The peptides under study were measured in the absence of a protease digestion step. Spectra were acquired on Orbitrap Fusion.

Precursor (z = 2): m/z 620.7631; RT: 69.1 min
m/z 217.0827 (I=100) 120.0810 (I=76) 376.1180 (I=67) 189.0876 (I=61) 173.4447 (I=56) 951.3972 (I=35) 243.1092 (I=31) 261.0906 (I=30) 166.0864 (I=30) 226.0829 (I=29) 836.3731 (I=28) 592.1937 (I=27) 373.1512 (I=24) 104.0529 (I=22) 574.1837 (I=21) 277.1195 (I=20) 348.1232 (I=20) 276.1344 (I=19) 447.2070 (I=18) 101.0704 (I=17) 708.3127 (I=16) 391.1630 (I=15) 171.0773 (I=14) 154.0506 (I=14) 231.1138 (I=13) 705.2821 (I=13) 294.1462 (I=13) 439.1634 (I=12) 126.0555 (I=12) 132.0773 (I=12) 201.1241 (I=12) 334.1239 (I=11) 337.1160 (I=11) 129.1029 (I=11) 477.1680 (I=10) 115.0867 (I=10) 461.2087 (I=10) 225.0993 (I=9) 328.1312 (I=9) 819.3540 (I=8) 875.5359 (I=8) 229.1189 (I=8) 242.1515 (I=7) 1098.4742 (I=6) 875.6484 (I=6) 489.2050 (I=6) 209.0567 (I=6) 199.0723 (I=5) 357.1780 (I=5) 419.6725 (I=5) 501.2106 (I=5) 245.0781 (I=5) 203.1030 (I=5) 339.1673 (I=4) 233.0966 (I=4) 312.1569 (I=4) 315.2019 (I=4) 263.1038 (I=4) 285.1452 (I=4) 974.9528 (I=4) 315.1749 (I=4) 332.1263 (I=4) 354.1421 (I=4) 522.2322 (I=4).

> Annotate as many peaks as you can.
{"immonium Q": 101.07, "immonium M": 104.05, "immonium F": 120.08, "y1": 166.09, "a2": 189.09, "b2-H2O": 199.07, "b2": 217.08, "y2-H2O": 276.13, "y2-NH3": 277.12, "y2": 294.15, "b3": 348.12, "internal DLQ": 357.18, "internal MED": 376.12, "y3-NH3": 391.16, "b4": 477.17, "internal MEDL": 489.21, "b5-H2O": 574.18, "b5": 592.19, "b6": 705.28}

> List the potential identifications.
SEMEDLQNQF (prob. 99%)

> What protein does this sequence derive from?
Pericentrin (PCNT, O95613), residues 371 to 380.

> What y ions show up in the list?
y1 and y2.

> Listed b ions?
b2, b3, b4, b5 and b6.

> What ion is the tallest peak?
m/z 217.0827 is assigned as b2, that is, the first 2 residues (SE), charge 1+.